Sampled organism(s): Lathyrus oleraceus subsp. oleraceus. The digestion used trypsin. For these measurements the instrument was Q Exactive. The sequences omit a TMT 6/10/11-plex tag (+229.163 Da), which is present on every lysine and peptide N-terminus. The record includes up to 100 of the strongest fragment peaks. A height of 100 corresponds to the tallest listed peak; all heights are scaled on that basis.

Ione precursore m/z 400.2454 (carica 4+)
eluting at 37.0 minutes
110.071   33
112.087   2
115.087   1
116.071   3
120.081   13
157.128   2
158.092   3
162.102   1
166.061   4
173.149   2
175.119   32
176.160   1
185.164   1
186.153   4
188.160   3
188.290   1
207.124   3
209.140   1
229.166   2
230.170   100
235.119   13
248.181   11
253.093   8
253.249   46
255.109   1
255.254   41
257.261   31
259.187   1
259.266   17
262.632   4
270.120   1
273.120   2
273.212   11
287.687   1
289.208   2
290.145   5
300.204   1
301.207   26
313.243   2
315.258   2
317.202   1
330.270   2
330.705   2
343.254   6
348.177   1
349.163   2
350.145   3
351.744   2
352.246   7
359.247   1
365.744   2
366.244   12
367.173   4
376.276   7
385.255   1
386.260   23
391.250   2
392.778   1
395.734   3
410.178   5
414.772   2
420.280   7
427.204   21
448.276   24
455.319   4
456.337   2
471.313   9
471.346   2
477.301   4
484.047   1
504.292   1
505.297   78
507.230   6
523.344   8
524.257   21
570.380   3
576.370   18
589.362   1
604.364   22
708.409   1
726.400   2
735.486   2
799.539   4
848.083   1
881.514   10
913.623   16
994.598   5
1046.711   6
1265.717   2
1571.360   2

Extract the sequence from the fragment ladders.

Precursor m/z 400.2454 at 4+ works out to 1596.952 Da neutral mass.

y ions: C-terminus first, starting mass water plus a proton (19.018):
y1 175.119: +156.101 = R
y2 290.145: +115.026 = D
y3 427.204: +137.059 = H
y4 524.257: +97.053 = P
y5 881.514: +357.257 = K(+229.16)
y6 994.598: +113.084 = L/I
MH+ minus the last y ion: 603.36 = a gap, not read here

Stepping through the b ions from the N-terminus, beginning from a proton (1.007):
b1 301.207: +300.200 = A with the terminal +229.16
b2 448.276: +147.069 = F
b3 505.297: +57.021 = G
b4 604.364: +99.067 = V

Match: AFGVIKPHDR, calculated mass 1596.951 Da. Caveat: nothing in these steps tells L from I.

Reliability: very high
Peaks accounted for: 110.071 = imm. H, 112.087 = imm. R-17, 120.081 = imm. F, 158.092 = y1-17, 175.119 = y1, 207.124 = int PH-28, 230.170 = intact tag, 235.119 = int PH, 253.093 = int HD, 262.632 = y4^2, 273.120 = y2-17, 273.212 = a1, 290.145 = y2, 301.207 = b1, 350.145 = int PHD, 410.178 = y3-17, 420.280 = a2, 427.204 = y3, 448.276 = b2, 455.319 = int KP, 471.346 = int IK, 477.301 = a3, 505.297 = b3, 507.230 = y4-17, 524.257 = y4, 576.370 = a4, 604.364 = b4, 881.514 = y5, 994.598 = y6